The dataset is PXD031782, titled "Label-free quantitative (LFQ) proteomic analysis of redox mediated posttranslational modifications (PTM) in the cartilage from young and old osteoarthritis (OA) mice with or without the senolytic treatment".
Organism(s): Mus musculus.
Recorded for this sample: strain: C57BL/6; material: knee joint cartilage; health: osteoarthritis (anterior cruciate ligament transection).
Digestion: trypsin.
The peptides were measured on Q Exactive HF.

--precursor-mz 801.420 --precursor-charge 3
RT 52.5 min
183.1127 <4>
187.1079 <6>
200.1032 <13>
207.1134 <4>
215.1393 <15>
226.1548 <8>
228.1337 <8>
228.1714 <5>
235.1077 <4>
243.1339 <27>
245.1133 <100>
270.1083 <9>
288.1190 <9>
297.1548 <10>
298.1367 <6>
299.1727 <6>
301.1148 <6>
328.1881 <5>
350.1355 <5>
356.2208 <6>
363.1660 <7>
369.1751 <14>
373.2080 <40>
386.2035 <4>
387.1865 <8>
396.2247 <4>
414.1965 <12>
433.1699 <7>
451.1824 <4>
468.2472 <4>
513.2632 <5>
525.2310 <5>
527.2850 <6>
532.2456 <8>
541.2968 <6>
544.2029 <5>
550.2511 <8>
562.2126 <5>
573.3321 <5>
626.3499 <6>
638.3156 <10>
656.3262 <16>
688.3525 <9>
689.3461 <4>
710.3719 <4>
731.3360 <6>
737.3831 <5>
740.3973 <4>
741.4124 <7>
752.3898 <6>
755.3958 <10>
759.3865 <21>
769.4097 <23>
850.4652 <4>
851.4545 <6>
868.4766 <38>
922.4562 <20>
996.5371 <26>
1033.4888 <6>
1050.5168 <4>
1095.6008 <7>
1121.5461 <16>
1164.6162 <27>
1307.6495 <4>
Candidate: LEIGQDLVQVSVAQYADTVKPE - very strong
Mods: none
Elemental formula: C106H172N26O37
Cleavages seen: 16 of 21
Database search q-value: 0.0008
Protein match: Collagen alpha-3(VI) chain (Col6a3, E9PWQ3)
Termini: one end was not made by the enzyme
Explained peaks:
245.1133,y2
373.2080,y3
187.1079,y3^2+
573.3321,y5
688.3525,y6
759.3865,y7
922.4562,y8
1050.5168,y9
1121.5461,y10
1307.6495,y12
243.1339,b2
356.2208,b3
541.2968,b5
656.3262,b6
769.4097,b7
868.4766,b8
996.5371,b9
1095.6008,b10
1033.4888,y9-NH3
638.3156,b6-H2O
752.3898,b7-NH3
850.4652,b8-H2O
851.4545,b8-NH3
1164.6162,b11-H2O
215.1393,a2
741.4124,a7
200.1032,internal AQ
207.1134,internal YA-CO
226.1548,internal KP
228.1337,internal VQ
228.1714,internal VK
235.1077,internal YA
270.1083,internal ADT-H2O
288.1190,internal ADT
299.1727,internal IGQ
301.1148,internal GQD
328.1881,internal DLV
350.1355,internal YAD
363.1660,internal AQY
386.2035,internal SVAQ
387.1865,internal ADTV
414.1965,internal IGQD
451.1824,internal YADT